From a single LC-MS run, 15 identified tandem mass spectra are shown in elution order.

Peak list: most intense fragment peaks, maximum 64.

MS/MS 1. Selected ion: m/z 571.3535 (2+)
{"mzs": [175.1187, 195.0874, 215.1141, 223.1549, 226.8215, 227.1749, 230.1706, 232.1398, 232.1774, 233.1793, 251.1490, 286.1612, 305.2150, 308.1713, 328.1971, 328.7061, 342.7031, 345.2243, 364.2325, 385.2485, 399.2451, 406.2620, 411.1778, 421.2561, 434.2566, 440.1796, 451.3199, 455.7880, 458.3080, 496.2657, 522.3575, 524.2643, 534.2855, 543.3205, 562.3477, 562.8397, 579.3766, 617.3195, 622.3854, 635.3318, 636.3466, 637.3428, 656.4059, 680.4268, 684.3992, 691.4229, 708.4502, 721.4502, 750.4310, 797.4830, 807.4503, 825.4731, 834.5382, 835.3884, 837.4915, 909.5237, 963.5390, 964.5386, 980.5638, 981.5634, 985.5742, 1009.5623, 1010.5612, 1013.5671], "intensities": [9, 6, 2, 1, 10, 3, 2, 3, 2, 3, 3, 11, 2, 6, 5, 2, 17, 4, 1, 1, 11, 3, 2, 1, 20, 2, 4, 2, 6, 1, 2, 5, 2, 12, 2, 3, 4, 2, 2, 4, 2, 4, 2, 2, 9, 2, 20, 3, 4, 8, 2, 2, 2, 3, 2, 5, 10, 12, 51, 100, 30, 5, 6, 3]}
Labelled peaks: y1 +R = 175.1187, y2 +G = 232.1398, y3 +L = 345.2243, y4 +L = 458.3080, y6 +HI = 708.4502, b1 +[TMTpro]-E = 434.2566, b3 +HI = 684.3992, b4 +L = 797.4830, b4++ = 399.2451, b5++ +L = 455.7880, y2-NH3 = 215.1141, y3-NH3 = 328.1971, y6-NH3 = 691.4229, a1 = 406.2620, a2 = 543.3205, a3 = 656.4059, p-H2O++ = 562.3477, p-NH3++ = 562.8397, int(HIL) = 364.2325, cleaved tag = 305.2150
Peptide: [TMTpro]-EHILLGR - very likely, 95%

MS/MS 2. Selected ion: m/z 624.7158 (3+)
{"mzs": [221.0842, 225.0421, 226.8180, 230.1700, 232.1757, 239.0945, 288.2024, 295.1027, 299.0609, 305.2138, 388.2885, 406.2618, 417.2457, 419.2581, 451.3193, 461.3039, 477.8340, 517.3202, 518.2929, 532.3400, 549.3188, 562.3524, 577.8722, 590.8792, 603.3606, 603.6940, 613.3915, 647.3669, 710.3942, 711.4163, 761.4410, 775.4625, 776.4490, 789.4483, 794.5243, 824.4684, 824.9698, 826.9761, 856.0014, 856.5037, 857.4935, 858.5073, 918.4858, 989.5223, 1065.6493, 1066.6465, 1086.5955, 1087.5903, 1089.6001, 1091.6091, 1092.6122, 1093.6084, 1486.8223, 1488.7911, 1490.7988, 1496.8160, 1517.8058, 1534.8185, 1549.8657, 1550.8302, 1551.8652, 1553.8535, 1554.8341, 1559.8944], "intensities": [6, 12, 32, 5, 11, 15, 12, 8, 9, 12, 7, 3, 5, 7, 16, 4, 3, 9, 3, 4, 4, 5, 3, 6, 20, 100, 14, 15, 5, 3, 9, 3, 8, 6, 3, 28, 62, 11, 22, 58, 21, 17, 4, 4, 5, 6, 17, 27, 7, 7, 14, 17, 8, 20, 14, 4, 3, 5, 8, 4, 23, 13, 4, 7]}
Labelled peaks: y1 +K[TMTpro] = 451.3193, y3++ +AK[TMTpro] = 477.8340, y5++ +AE = 577.8722, y6++ +A = 613.3915, b1 +[TMTpro]-N = 419.2581, b2 +L = 532.3400, b3 +D = 647.3669, b5 +AA = 789.4483, b6 +E = 918.4858, b7 +A = 989.5223, b8++ +K[TMTpro] = 711.4163, cleaved tag = 305.2138
Peptide: [TMTpro]-NLDAAEAK[TMTpro]K[TMTpro] - very likely, 90%
Probable co-eluting peptide: [TMTpro]-GVTVDK[TMTpro]M[Oxidation]TELR (3+), giving y2 = 288.2024, y3 = 417.2457, b2 = 461.3039, y4 = 518.2929, b3 = 562.3524, b5 = 776.4490

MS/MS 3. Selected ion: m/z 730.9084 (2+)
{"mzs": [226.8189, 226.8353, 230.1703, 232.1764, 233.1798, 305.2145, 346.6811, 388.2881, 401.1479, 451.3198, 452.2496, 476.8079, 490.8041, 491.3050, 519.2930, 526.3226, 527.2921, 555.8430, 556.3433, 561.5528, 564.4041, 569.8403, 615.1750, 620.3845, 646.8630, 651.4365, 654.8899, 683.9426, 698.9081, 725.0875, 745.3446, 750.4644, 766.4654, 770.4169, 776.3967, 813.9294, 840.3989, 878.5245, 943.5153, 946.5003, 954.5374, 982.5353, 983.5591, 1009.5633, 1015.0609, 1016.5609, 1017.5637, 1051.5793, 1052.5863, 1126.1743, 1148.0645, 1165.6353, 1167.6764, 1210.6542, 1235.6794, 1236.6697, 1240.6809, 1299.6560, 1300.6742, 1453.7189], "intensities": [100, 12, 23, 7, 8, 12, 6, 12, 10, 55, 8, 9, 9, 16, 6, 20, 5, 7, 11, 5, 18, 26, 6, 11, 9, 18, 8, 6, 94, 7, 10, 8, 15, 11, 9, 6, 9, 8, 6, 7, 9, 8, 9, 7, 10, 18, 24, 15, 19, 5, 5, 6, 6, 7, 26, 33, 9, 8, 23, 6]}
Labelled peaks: y1 +K[TMTpro] = 451.3198, y2 +L = 564.4041, y4 +EG = 750.4644, y6 +GA = 878.5245, y7 +M = 1009.5633, b1 +[TMTpro]-M[Oxidation] = 452.2496, b5 = 840.3989, b2-CH4SO = 519.2930, b5-CH4SO = 776.3967, b7-CH4SO = 946.5003, p-CH4SO++ = 698.9081, cleaved tag = 305.2145
Peptide: [TMTpro]-M[Oxidation]MGAEGLK[TMTpro] - very likely, 90%

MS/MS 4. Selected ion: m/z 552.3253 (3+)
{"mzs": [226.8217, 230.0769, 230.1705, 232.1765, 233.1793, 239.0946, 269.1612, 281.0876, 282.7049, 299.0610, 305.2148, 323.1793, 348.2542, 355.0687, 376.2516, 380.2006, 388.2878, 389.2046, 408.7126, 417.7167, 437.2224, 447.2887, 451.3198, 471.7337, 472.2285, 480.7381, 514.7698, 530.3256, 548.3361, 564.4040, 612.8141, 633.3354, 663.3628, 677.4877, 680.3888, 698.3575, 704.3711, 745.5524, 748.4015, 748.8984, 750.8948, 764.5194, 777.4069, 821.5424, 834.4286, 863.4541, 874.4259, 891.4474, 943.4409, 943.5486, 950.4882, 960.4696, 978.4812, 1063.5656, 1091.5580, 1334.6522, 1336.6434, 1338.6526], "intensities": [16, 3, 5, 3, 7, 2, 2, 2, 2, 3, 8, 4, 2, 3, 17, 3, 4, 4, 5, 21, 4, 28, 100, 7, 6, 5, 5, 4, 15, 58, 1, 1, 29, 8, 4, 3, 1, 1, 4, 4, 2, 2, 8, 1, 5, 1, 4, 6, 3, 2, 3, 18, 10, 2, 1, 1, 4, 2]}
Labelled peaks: y1 +K[TMTpro] = 451.3198, y2 +I = 564.4040, y2++ = 282.7049, y3 +L = 677.4877, y4 +S = 764.5194, y5 +G = 821.5424, b1 +[TMTpro]-A = 376.2516, b2 +A = 447.2887, b3 +T = 548.3361, b4 +D = 663.3628, b5 +N = 777.4069, b6 +G = 834.4286, b7 +G = 891.4474, b8 +S = 978.4812, b9 +L = 1091.5580, b3-H2O = 530.3256, b7-NH3 = 874.4259, b8-H2O = 960.4696, a1 = 348.2542, a7 = 863.4541, a8 = 950.4882, a9 = 1063.5656, int(DN) = 230.0769, cleaved tag = 305.2148
Peptide: [TMTpro]-AATDNGGSLIK[TMTpro] - near certain, 99%

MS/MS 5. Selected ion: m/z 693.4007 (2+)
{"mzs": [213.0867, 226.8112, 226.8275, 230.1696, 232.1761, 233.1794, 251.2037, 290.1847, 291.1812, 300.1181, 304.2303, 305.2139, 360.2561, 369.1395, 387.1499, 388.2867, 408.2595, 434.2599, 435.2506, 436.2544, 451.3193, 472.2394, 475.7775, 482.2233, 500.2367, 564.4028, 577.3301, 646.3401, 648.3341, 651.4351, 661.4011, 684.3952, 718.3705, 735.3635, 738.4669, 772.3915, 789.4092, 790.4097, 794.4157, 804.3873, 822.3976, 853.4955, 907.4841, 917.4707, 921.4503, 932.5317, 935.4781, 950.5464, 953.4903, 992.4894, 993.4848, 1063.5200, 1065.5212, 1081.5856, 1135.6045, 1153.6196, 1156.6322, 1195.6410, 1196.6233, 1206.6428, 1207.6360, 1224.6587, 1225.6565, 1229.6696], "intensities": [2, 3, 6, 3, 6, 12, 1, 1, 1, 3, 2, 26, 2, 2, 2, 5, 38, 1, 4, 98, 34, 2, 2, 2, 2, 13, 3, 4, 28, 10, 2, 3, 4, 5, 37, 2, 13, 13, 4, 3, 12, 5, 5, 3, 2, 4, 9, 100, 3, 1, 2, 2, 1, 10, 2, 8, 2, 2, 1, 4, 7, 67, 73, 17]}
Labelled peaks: y1 +K[TMTpro] = 451.3193, y2 +L = 564.4028, y3 +S = 651.4351, y4 +S = 738.4669, y5 +D = 853.4955, y6 +P = 950.5464, y6++ = 475.7775, b1 +[TMTpro]-M = 436.2544, b3 +PD = 648.3341, b4 +S = 735.3635, b5 +S = 822.3976, b6 +L = 935.4781, y6-H2O = 932.5317, b5-H2O = 804.3873, b6-H2O = 917.4707, a1 = 408.2595, a6 = 907.4841, p-H2O++ = 684.3952, int(PD) = 213.0867, int(PDS) = 300.1181, int(PDSS) = 387.1499, int(PDSSL) = 500.2367, cleaved tag = 305.2139
Peptide: [TMTpro]-MPDSSLK[TMTpro] - near certain, 99%

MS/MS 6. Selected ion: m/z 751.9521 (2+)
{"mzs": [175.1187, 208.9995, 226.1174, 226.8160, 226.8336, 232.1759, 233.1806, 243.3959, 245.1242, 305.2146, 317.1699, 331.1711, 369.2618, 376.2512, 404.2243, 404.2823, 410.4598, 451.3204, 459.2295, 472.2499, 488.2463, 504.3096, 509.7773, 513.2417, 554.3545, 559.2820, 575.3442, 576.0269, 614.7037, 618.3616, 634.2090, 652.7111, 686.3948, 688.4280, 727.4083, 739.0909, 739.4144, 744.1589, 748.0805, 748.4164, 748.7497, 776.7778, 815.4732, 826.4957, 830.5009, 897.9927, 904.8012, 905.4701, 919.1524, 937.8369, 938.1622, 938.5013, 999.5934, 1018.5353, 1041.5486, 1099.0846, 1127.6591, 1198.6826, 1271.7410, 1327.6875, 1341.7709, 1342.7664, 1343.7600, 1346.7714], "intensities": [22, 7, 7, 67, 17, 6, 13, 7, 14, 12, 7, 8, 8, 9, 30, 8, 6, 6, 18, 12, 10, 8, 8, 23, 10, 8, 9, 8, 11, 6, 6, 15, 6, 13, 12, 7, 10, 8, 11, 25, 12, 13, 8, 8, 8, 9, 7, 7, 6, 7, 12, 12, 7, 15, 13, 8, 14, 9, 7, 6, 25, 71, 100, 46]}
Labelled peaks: y1 +R = 175.1187, y8 = 815.4732, y10 +AL = 999.5934, y11 +Q = 1127.6591, b1 +[TMTpro]-A = 376.2512, b2 +Q = 504.3096, b3 +A = 575.3442, b4 +L = 688.4280, b6 +AA = 830.5009, y7-NH3 = 727.4083, cleaved tag = 305.2146
Peptide: [TMTpro]-AQALAAQGITVR - very likely, 90%

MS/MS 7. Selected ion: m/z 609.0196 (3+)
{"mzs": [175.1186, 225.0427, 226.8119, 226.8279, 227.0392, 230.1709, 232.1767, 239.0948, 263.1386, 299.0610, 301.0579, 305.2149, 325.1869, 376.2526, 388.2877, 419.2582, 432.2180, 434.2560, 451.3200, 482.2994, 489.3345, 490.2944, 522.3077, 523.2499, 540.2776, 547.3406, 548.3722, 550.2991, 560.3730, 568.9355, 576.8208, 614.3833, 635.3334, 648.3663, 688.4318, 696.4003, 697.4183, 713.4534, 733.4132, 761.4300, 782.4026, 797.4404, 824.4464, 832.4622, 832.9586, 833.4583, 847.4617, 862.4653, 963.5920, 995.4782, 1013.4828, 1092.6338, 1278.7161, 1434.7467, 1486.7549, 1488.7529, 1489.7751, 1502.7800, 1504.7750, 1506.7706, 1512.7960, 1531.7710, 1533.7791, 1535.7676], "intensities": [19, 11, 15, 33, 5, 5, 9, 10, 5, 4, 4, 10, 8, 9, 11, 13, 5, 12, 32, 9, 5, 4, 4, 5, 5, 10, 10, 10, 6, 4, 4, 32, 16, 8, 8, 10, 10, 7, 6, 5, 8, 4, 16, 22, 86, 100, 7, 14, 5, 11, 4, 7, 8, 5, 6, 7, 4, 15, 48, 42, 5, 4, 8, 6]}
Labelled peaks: y1 +R = 175.1186, y3 +QE = 432.2180, y5 +VK[TMTpro] = 963.5920, y5++ = 482.2994, y6 +E = 1092.6338, y7 +W = 1278.7161, y8++ +L = 696.4003, b1 +[TMTpro]-E = 434.2560, b2 +L = 547.3406, b3 +W = 733.4132, b4 +E = 862.4653, b6++ +VK[TMTpro] = 697.4183, cleaved tag = 305.2149
Peptide: [TMTpro]-ELWEVK[TMTpro]QER - very likely, 90%
Probable co-eluting peptide: [TMTpro]-NTDFSGSVVYK[TMTpro] (3+), giving y1 = 451.3200, y2 = 614.3833, b3 = 635.3334, y3 = 713.4534, b4 = 782.4026, b7 = 1013.4828

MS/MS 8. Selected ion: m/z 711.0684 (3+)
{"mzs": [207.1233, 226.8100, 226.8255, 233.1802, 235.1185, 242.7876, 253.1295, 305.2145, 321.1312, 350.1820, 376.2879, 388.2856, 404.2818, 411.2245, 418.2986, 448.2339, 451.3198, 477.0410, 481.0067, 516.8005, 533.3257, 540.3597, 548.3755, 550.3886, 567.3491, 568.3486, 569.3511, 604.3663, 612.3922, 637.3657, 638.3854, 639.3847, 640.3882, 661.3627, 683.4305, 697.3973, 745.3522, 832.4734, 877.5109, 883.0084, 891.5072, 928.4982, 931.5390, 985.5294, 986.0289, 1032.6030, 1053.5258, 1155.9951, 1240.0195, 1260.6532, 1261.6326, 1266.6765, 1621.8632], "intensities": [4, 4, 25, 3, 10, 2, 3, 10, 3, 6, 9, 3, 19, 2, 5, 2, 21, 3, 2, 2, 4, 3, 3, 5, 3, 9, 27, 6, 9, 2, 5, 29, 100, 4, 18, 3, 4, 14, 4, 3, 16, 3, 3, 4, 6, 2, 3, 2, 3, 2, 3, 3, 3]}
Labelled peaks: y2 +HP = 253.1295, y3 +P = 350.1820, b1 +[TMTpro]-I = 418.2986, b2 +D = 533.3257, b3 +A = 604.3663, b5 +ID = 832.4734, b6 +V = 931.5390, b11++ = 891.5072, y2-H2O = 235.1185, cleaved tag = 305.2145
Peptide: [TMTpro]-IDAIDVTSK[TMTpro]TEPHP - very likely, 90%

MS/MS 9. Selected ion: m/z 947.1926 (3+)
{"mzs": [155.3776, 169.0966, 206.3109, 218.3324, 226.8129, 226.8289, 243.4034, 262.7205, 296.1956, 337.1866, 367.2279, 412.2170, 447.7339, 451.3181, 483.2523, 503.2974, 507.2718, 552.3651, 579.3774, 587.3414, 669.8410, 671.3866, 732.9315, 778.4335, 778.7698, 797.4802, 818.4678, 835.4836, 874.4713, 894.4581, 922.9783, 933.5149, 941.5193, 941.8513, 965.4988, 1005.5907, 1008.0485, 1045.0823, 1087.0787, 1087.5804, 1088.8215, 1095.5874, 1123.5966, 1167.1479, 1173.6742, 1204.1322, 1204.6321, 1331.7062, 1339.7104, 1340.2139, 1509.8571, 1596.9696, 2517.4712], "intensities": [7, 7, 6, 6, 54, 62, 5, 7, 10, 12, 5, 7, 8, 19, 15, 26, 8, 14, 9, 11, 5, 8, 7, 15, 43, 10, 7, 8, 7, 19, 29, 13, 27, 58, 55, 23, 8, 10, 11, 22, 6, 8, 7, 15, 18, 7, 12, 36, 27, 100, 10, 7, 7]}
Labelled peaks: y1 +K[TMTpro] = 451.3181, y3 +GA = 579.3774, y5 +FA = 797.4802, y11++ = 732.9315, y16++ = 1045.0823, y18++ +LM = 1167.1479, y18+++ = 778.4335, b2 +[TMTpro]-SD = 507.2718, b13++ = 922.9783, b16++ +VVF = 1095.5874, p-NH3+++ = 941.5193, p-NH3+++ isotope = 941.8513
Peptide: [TMTpro]-SDLMPIREERPTDVVFAGAK[TMTpro] - very likely, 90%
Probable co-eluting peptide: [TMTpro]-FGQGEAAPVVAPAPAPAPEVQTK[TMTpro] (3+), giving y2 = 552.3651, b6 = 894.4581, b7 = 965.4988, y6 = 1005.5907, y8 = 1173.6742, y12 = 1509.8571

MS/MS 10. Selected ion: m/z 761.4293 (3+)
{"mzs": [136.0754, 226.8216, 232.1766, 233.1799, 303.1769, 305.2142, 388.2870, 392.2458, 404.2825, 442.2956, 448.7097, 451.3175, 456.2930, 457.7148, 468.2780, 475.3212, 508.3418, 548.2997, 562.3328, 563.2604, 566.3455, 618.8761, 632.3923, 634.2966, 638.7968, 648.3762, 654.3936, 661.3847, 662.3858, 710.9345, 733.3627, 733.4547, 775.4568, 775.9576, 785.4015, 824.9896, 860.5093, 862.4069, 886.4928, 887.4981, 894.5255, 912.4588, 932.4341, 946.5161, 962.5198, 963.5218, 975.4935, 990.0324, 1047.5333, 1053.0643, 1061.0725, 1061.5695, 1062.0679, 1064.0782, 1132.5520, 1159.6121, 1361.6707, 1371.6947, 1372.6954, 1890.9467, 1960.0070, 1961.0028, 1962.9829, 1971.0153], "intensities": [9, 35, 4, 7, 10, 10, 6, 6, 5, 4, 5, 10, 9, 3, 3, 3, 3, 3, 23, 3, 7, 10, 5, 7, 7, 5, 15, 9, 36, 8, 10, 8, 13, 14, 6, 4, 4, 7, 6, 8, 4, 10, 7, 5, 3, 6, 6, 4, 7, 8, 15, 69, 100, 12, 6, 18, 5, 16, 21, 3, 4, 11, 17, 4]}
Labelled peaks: y3 +AGR = 303.1769, y5 +ME = 563.2604, y6 +A = 634.2966, y7 +V = 733.3627, y8 +E = 862.4069, y9 +I = 975.4935, y11 +LA = 1159.6121, y13 +PD = 1371.6947, b1 +[TMTpro]-S = 392.2458, b3++ +SK[TMTpro] = 456.2930, b5++ +PD = 562.3328, b6++ +L = 618.8761, b7++ +A = 654.3936, b8++ +I = 710.9345, b9++ +E = 775.4568, b10++ +V = 824.9896, b11++ +A = 860.5093, cleaved tag = 305.2142, b9++ isotope = 775.9576, y13 isotope = 1372.6954
Peptide: [TMTpro]-SSK[TMTpro]PDLAIEVAMEAGR - near certain, 99%

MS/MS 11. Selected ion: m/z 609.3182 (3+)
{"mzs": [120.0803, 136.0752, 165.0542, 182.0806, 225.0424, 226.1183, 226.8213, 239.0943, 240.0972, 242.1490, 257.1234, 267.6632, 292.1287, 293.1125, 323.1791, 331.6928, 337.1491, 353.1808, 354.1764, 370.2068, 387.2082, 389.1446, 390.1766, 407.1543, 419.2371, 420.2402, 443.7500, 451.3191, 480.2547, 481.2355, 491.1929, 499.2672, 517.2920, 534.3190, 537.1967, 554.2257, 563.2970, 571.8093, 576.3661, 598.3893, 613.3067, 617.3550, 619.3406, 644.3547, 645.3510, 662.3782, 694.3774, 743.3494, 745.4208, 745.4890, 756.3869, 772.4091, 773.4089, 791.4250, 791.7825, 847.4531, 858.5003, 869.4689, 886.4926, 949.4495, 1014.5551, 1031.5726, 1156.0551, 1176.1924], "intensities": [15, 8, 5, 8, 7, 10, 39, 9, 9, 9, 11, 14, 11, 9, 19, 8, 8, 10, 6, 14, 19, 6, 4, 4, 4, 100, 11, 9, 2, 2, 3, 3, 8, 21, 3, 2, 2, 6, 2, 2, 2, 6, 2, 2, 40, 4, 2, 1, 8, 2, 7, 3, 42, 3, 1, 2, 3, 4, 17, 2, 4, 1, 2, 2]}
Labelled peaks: y1 +Y = 182.0806, b1 +[TMTpro]-D = 420.2402, b2 +P = 517.2920, b3 +Q = 645.3510, b4 +Q = 773.4089, b5 +I = 886.4926, b6 +Q = 1014.5551, y2-H2O = 292.1287, y2-NH3 = 293.1125, y3-NH3 = 407.1543, y4-NH3 = 554.2257, b4-NH3 = 756.3869, b5-NH3 = 869.4689, a3 = 617.3550, a5 = 858.5003, int(PQ) = 226.1183, int(QI) = 242.1490, int(QQ) = 257.1234, int(PQQ) = 354.1764, int(QQI) = 370.2068, int(FNQ) = 390.1766, Imm-F = 120.0803, Imm-Y = 136.0752
Peptide: [TMTpro]-DPQQIQQIFNQY - near certain, 99%

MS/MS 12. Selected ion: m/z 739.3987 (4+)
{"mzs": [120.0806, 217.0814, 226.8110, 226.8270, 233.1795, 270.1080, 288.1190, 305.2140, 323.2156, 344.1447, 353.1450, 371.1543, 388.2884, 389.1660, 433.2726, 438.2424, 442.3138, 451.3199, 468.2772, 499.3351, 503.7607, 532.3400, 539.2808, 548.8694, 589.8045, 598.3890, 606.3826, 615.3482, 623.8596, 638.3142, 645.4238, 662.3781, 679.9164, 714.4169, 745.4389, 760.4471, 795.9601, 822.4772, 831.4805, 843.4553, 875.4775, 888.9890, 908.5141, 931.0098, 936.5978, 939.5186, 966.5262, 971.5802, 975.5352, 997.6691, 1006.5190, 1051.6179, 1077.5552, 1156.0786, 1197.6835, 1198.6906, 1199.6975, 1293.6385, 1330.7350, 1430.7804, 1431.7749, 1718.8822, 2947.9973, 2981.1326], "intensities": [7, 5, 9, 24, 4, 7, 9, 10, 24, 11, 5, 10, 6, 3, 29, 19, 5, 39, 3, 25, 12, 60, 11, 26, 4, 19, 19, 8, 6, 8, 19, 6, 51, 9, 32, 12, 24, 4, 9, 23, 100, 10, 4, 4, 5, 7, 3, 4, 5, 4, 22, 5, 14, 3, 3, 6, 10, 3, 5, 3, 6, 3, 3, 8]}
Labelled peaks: y1 +K[TMTpro] = 451.3199, y2++ +K[TMTpro] = 442.3138, y3 +N = 997.6691, y3++ = 499.3351, y4++ +V = 548.8694, y5++ +D = 606.3826, y6++ +F = 679.9164, y7++ +M = 745.4389, y8++ +T = 795.9601, y9++ +A = 831.4805, y10++ +D = 888.9890, y11++ +T = 939.5186, b1 +[TMTpro]-Q = 433.2726, b2 +V = 532.3400, b3 +I = 645.4238, b4 +D = 760.4471, b5 +D = 875.4775, b6 +M = 1006.5190, b7 +A = 1077.5552, b9 +TD = 1293.6385, y9-H2O++ = 822.4772, y11-NH3++ = 931.0098, y12-NH3++ = 966.5262, int(TD) = 217.0814, int(ATD-H2O) = 270.1080, int(ATD) = 288.1190, int(IDD) = 344.1447, int(TDAT) = 389.1660, Imm-F = 120.0806, cleaved tag = 305.2140
Peptide: [TMTpro]-QVIDDMATDATMFDVNK[TMTpro]K[TMTpro] - near certain, 99%

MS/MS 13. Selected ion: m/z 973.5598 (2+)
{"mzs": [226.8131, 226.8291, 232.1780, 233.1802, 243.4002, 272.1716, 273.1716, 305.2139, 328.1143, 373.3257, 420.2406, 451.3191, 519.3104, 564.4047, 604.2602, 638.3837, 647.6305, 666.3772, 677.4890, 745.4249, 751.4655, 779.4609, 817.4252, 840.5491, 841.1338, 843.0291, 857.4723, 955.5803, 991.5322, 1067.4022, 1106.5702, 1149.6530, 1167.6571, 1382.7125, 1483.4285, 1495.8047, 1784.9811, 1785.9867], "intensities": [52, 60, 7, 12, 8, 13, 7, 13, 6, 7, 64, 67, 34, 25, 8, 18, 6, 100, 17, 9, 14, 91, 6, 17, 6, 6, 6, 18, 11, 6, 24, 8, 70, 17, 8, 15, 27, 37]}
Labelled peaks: y1 +K[TMTpro] = 451.3191, y2 +I = 564.4047, y3 +L = 677.4890, y4 +Y = 840.5491, y5 +D = 955.5803, y7 +PD = 1167.6571, b1 +[TMTpro]-D = 420.2406, b2 +V = 519.3104, b3 +F = 666.3772, b4 +L = 779.4609, b6 +PD = 991.5322, b7 +D = 1106.5702, b9 +YL = 1382.7125, b10 +I = 1495.8047, y7-H2O = 1149.6530, a3 = 638.3837, a4 = 751.4655, int(PDD) = 328.1143, int(PDDYL) = 604.2602, cleaved tag = 305.2139
Peptide: [TMTpro]-DVFLPDDYLIK[TMTpro] - near certain, 99%

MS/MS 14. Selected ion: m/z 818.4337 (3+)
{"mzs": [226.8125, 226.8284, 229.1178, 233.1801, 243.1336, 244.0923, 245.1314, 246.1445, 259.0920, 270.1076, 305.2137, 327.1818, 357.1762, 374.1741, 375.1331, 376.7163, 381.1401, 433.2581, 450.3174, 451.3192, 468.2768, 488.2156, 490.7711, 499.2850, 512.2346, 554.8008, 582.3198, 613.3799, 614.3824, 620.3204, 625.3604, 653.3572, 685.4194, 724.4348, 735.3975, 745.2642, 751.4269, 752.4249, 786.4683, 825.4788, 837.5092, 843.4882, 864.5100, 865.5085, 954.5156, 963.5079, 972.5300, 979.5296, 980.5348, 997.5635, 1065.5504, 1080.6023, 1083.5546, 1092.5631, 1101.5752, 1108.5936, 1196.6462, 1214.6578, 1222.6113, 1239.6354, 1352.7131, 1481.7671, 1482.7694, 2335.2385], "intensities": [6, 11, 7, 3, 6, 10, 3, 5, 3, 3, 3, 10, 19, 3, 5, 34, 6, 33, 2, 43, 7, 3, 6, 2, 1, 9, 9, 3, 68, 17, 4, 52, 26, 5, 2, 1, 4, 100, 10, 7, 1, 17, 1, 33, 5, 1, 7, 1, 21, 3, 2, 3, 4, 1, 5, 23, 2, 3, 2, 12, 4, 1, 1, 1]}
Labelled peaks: y1 +K[TMTpro] = 451.3192, y2 +Y = 614.3824, y3 +A = 685.4194, y4 +T = 786.4683, y5 +G = 843.4882, y6 +E = 972.5300, y7 +E = 1101.5752, y8 +L = 1214.6578, b1 +[TMTpro]-Y = 468.2768, b2 +N = 582.3198, b3 +A = 653.3572, b4 +V = 752.4249, b5 +I = 865.5085, b6 +D = 980.5348, b7 +Q = 1108.5936, b8 +M = 1239.6354, b9 +L = 1352.7131, b10 +E = 1481.7671, y5-H2O = 825.4788, y6-H2O = 954.5156, y7-H2O = 1083.5546, y8-H2O = 1196.6462, b4-NH3 = 735.3975, b6-NH3 = 963.5079, b8-NH3 = 1222.6113, a3 = 625.3604, a4 = 724.4348, a5 = 837.5092, a7 = 1080.6023, int(ID) = 229.1178, int(LE) = 243.1336, int(DQ) = 244.0923, int(ML) = 245.1314, int(EE) = 259.0920, int(IDQ) = 357.1762, int(MLE) = 374.1741, int(DQM) = 375.1331, int(IDQM) = 488.2156, cleaved tag = 305.2137, b10 isotope = 1482.7694
Peptide: [TMTpro]-YNAVIDQMLEEGTAYK[TMTpro] - near certain, 99%

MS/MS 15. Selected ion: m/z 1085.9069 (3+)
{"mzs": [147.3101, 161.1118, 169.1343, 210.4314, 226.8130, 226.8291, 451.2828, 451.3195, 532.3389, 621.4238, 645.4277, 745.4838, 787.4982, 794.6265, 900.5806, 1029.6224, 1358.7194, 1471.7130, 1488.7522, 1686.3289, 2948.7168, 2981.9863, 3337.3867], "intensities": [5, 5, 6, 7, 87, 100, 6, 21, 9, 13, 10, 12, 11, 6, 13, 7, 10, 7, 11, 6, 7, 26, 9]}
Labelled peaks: y1 +K[TMTpro] = 451.3195, y3 +AV = 621.4238, b2 +[TMTpro]-NL = 532.3389, b3 +I = 645.4277, b5 +AA = 787.4982, b6 +L = 900.5806, b7 +E = 1029.6224, b11 = 1488.7522, b11-NH3 = 1471.7130
Peptide: [TMTpro]-NLIAALEDNDDPIISPAGSC[Carbamidomethyl]TYAVK[TMTpro] - very likely, 90%

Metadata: Protease used: trypsin. Spectrometer: Orbitrap Fusion Lumos.